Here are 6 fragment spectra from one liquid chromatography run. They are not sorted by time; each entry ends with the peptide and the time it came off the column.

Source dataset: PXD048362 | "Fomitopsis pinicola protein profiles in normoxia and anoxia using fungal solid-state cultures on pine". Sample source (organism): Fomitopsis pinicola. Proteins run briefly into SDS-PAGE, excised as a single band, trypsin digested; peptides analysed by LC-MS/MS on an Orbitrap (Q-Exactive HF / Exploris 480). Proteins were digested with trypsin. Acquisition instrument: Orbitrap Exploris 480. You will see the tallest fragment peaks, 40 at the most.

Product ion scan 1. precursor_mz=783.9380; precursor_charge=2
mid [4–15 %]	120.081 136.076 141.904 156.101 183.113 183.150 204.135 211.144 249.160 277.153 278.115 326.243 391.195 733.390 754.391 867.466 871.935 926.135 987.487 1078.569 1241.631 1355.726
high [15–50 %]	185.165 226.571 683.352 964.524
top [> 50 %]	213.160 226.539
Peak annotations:
  120.081 Imm-F
  136.076 Imm-Y
  183.150 internal-PL-CO
  185.165 a2
  204.135 y2
  211.144 internal-PL
  213.160 b2
  249.160 internal-IY-CO
  277.153 internal-IY
  278.115 internal-YN
  326.243 b3
  391.195 internal-IYN
  683.352 y7
  754.391 y8
  867.466 y9
  964.524 y10
  1078.569 y11
  1241.631 y12
Best hit: IVIYNPLAGGFFAGK
Confidence in the match: very strong
Recorded at 95.5 min

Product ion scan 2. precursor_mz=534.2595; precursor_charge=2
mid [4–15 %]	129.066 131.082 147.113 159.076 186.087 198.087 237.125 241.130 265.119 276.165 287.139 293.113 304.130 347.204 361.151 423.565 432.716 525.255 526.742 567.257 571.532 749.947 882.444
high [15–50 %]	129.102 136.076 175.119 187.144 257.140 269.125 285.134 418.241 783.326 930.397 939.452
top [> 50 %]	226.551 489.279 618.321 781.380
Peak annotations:
  129.066 b2
  131.082 internal-GT-CO
  136.076 Imm-Y
  159.076 internal-GT
  175.119 y1
  186.087 b3
  237.125 internal-TY-CO
  265.119 internal-TY
  269.125 b4-H2O
  276.165 y2
  287.139 b4
  293.113 internal-YE
  347.204 y3
  418.241 y4
  432.716 y8-H2O(2+)
  489.279 y5
  525.255 p-H2O(2+)
  618.321 y6
  781.380 y7
  882.444 y8
  939.452 y9
Best hit: AGGTYEAAATR
Confidence in the match: very strong
Recorded at 14.3 min

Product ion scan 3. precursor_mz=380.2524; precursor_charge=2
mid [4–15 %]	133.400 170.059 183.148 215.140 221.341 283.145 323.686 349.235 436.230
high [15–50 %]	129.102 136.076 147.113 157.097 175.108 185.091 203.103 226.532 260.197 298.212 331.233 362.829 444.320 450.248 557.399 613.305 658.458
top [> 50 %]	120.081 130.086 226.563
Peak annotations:
  129.102 y1-H2O
  130.086 y1-NH3
  147.113 y1
  175.108 a2
  185.091 b2-H2O
  203.103 b2
  215.140 internal-TL
  260.197 y2
  298.212 internal-LLA
  331.233 y3
  444.320 y4
  557.399 y5
  658.458 y6
Best hit: TTLLALK
Confidence in the match: very strong
Recorded at 43.5 min

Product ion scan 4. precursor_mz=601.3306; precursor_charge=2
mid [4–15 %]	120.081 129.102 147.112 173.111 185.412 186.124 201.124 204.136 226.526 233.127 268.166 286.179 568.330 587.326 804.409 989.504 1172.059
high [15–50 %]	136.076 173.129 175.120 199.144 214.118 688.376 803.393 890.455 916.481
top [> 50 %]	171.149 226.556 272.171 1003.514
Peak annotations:
  171.149 a2
  173.129 internal-SI-CO
  175.120 y1
  199.144 b2
  201.124 internal-SI
  268.166 b3-H2O
  286.179 b3
  587.326 y5
  688.376 y6
  803.393 y7
  916.481 y8
  1003.514 y9
Best hit: VVSIDTNAVQR
Confidence in the match: very strong
Recorded at 33.1 min

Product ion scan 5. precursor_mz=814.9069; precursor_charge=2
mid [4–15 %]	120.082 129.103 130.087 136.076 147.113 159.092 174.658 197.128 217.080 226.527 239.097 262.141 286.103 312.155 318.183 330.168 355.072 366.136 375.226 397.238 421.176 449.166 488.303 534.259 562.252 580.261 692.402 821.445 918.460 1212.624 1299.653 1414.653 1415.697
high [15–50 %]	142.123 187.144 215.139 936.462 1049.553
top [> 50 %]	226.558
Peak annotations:
  120.082 Imm-F
  129.103 y1-H2O
  130.087 y1-NH3
  136.076 Imm-Y
  147.113 y1
  187.144 a2
  197.128 b2-H2O
  215.139 b2
  217.080 internal-TD
  262.141 y2
  312.155 b3-H2O
  318.183 internal-GFI
  330.168 b3
  375.226 y3
  449.166 internal-DEGF
  488.303 y4
  562.252 b5-H2O
  580.261 b5
  692.402 y6
  821.445 y7
  918.460 y8-H2O
  936.462 y8
  1049.553 y9
  1212.624 y10
  1299.653 y11
  1414.653 y12
Best hit: LTDSYLDEGFILDK
Confidence in the match: very strong
Recorded at 81.6 min

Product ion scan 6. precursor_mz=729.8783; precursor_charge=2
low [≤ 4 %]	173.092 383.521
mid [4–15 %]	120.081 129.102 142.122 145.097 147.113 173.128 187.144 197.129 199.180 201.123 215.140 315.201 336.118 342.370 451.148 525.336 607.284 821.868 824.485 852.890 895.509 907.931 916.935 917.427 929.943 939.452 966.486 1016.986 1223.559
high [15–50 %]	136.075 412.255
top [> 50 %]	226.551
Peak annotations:
  129.102 y1-H2O
  136.075 Imm-Y
  147.113 y1
  201.123 y2-NH3
  315.201 y3
  336.118 b3
  412.255 y4
  451.148 b4
  525.336 y5
  824.485 y8
  895.509 y9
Best hit: DGYDIAIADIPPAK
Confidence in the match: very strong
Recorded at 73.4 min